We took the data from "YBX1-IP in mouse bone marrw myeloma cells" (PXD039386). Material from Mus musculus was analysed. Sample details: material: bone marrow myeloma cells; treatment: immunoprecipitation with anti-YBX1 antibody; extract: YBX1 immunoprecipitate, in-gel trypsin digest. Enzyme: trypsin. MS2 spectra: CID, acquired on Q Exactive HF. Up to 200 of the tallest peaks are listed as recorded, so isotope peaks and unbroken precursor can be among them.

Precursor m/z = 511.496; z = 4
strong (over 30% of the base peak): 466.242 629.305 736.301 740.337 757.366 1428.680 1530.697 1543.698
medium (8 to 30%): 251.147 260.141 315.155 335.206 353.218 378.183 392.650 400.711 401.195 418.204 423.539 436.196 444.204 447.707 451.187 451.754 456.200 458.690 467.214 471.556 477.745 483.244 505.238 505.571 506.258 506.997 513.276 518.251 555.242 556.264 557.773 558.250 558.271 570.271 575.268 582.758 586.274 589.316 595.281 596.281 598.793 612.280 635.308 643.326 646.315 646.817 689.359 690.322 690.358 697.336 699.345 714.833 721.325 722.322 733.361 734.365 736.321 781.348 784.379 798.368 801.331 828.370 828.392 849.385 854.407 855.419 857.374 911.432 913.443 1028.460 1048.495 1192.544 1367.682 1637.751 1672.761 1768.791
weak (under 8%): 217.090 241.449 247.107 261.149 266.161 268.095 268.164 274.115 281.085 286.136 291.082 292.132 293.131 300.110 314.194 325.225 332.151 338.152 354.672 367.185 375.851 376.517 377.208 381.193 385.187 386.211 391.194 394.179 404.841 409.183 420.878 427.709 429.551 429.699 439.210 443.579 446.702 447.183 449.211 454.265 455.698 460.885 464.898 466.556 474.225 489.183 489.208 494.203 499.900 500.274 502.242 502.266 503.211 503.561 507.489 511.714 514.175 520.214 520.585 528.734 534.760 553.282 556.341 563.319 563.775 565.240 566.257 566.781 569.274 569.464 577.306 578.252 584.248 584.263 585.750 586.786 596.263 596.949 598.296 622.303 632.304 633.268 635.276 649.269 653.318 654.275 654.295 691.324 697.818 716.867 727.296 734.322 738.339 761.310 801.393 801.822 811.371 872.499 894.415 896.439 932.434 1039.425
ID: EKLEDHKDHGPQYQYR
Estimated confidence: 99%
PTMs: none; Molecular formula: C89H131N27O29; Bonds covered: 11 of 15; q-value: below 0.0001; Organism: Mus musculus; Neutral mass: 2041.955 Da; Residues whose order the peaks leave open: E1-L3, K7-D8, Y15-R16
Peaks accounted for: 629.305 (y4) | 740.337 (y5-NH3) | 757.366 (y5) | 1428.680 (y11) | 466.242 (y3) | 1543.698 (y12) | 646.315 (y10²⁺) | 911.432 (y7) | 1672.761 (y13) | 1768.791 (y14-NH3) | 1048.495 (y8) | 558.250 (y13³⁺) | 378.183 (b9³⁺) | 646.817 (y10²⁺ M+1) | 506.997 (precursor-H2O⁴⁺) | 558.271 (b9-H2O²⁺ M+1) | 447.707 (y7-NH3²⁺) | 854.407 (y6) | 595.281 (b10²⁺) | 586.274 (b10-H2O²⁺) | 612.280 (y4-NH3) | 635.308 (b11-NH3²⁺) | 714.833 (y11²⁺) | 828.370 (y13-NH3²⁺) | 557.773 (b9-H2O²⁺) | 353.218 (b3-H2O) | 483.244 (b4-NH3) | 315.155 (y4²⁺) | 569.274 (b14³⁺) | 449.211 (y3-NH3) | 427.709 (y6²⁺) | 566.781 (b9²⁺) | 894.415 (y7-NH3) | 266.161 (internal-HK) | 500.274 (b4) | 429.551 (b11³⁺)